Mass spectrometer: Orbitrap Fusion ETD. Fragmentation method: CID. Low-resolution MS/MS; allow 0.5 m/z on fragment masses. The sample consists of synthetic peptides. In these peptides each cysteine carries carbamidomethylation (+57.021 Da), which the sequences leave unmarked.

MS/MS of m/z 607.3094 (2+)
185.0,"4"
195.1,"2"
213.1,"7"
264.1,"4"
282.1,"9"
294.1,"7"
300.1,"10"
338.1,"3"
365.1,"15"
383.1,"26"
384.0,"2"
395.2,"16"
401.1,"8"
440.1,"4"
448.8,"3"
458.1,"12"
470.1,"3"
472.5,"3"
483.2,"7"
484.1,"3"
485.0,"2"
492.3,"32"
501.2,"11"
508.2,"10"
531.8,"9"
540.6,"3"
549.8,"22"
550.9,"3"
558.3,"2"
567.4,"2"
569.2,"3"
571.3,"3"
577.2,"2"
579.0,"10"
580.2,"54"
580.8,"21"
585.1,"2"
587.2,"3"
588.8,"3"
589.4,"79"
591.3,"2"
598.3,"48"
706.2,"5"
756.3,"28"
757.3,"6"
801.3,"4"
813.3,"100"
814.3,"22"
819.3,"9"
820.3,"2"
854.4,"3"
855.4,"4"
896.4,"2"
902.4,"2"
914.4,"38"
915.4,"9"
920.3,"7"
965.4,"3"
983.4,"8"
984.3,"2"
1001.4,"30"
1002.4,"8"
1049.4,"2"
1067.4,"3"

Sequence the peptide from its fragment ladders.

The precursor at m/z 607.3094 with charge 2+ has a neutral mass of 1212.604 Da.

y series, C-terminal residue first, counted from water plus a proton (19.018):
y2 294.1: +275.1 = tentatively C(+57.02) + D, or F + K/Q, or K/Q + M(+15.99), order unknown
y3 395.2: +101.1 = T
y4 508.2: +113.0 = L/I
y6 756.3: +248.1 = tentatively F + T, or M(+15.99) + T, order unknown
y7 813.3: +57.0 = G
y8 914.4: +101.1 = T
y9 1001.4: +87.0 = S
Last y ion to whole peptide (MH+): 212.2 = tentatively D + P, or L/I + V, order unknown

b ions: N-terminus first, starting mass one proton (1.007):
b2 213.1: +212.1 = tentatively D + P, or L/I + V, order unknown
b3 300.1: +87.0 = S
b4 401.1: +101.0 = T
b5 458.1: +57.0 = G
b7 706.2: +248.1 = tentatively F + T, or M(+15.99) + T, order unknown
b8 819.3: +113.1 = L/I
b9 920.3: +101.0 = T
b10 1067.4: +147.1 = F
From the last b ion to the whole peptide (MH+, less water): 128.2 = K/Q

What the steps support is {212.1}STG{248.1}LTF(K/Q); they leave the rest open. Any L could be I.

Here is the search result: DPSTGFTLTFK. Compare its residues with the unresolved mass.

DP weighs 212.080, for the gap of 212.1.
FT weighs 248.116, for the gap of 248.1.
Peptide mass: 1212.603 Da (calculated).

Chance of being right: 99%
Peak identities: y2 = 294.1, y3 = 395.2, y4 = 508.2, y6 = 756.3, y7 = 813.3, y8 = 914.4, y9 = 1001.4, y9++ = 501.2, y10++ = 549.8, b2 = 213.1, b3 = 300.1, b4 = 401.1, b5 = 458.1, b7 = 706.2, b8 = 819.3, b9 = 920.3, b10 = 1067.4, y5-H2O = 591.3, y8-H2O = 896.4, y9-H2O = 983.4, y9-H2O++ = 492.3, b2-H2O = 195.1, b3-H2O = 282.1, b4-H2O = 383.1, b5-H2O = 440.1, b6-H2O = 587.2, b8-H2O = 801.3, b9-H2O = 902.4, b10-H2O = 1049.4, a2 = 185.0, prec-H2O++ = 598.3, b4-H2O iso1 = 384.0, y6 iso1 = 757.3, y7 iso1 = 814.3, b8 iso1 = 820.3, y8 iso1 = 915.4, y9 iso1 = 1002.4